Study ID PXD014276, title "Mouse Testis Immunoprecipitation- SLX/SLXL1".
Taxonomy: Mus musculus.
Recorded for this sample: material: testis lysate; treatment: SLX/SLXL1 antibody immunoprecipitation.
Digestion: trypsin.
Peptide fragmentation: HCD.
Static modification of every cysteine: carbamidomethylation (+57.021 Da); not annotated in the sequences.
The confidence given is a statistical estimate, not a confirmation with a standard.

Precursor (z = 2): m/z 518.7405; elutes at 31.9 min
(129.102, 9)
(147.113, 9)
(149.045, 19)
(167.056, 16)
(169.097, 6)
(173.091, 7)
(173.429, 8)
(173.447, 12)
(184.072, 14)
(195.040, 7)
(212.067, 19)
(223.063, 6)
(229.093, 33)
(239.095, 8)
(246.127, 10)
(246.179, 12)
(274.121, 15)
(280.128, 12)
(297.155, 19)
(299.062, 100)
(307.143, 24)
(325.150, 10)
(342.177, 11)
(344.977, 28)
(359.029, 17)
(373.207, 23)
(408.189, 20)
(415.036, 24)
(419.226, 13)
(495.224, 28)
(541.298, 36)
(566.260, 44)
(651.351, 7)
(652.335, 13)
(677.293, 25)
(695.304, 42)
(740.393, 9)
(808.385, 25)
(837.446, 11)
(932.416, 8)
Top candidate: NNLEASTCK
Estimated probability: 99%
Mods: only the fixed ones; Elemental formula: C40H69N13O17S; Precursor error: +0.9 ppm
Ion assignments: 566.260 y5 | 695.304 y6 | 229.093 b2 | 495.224 y4 | 808.385 y7 | 677.293 y6-H2O | 307.143 y2 | 408.189 y3 | 212.067 b2-NH3 | 342.177 b3 | 325.150 b3-NH3 | 147.113 y1 | 129.102 y1-H2O
Probably co-isolated: EAPAQPAPEK, 2+, precursor 519.27. Ions: 373.207 y3 | 541.298 y5 | 740.393 y7 | 837.446 y8